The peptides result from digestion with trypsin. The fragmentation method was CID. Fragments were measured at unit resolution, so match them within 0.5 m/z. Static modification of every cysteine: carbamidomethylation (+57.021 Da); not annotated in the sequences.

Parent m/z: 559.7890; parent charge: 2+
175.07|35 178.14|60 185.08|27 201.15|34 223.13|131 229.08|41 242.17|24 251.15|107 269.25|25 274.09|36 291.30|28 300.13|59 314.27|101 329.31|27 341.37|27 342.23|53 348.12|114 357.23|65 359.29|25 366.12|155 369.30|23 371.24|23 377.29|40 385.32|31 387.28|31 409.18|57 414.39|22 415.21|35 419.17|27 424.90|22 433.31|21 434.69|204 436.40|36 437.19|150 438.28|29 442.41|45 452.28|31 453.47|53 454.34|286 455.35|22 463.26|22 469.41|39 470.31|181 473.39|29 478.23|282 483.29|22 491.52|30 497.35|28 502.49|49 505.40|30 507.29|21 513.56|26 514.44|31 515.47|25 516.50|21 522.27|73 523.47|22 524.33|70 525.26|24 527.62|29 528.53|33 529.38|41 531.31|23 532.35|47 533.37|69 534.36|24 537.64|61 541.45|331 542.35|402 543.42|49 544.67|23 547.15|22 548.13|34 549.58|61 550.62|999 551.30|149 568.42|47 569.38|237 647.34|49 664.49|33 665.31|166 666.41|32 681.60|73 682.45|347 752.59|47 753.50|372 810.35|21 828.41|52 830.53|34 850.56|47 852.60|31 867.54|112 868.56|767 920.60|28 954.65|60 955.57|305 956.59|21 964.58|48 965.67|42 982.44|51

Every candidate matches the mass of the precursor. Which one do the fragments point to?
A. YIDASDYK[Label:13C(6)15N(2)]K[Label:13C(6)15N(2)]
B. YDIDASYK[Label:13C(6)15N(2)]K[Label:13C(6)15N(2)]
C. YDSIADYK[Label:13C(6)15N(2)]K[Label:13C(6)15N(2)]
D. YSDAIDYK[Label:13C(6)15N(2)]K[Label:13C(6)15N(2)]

The answer is D, YSDAIDYK[Label:13C(6)15N(2)]K[Label:13C(6)15N(2)].

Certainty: 0.99
Assigned peaks:
291.30 → y2
454.34 → y3
569.38 → y4
682.45 → y5
753.50 → y6
868.56 → y7
434.69 → y7²⁺
955.57 → y8
478.23 → y8²⁺
251.15 → b2
366.12 → b3
437.19 → b4
665.31 → b6
828.41 → b7
964.58 → b8
664.49 → y5-H2O
348.12 → b3-H2O
419.17 → b4-H2O
532.35 → b5-H2O
647.34 → b6-H2O
810.35 → b7-H2O
223.13 → a2
550.62 → prec-H2O²⁺
438.28 → b4 13C
455.35 → y3 13C
666.41 → b6 13C
956.59 → y8 13C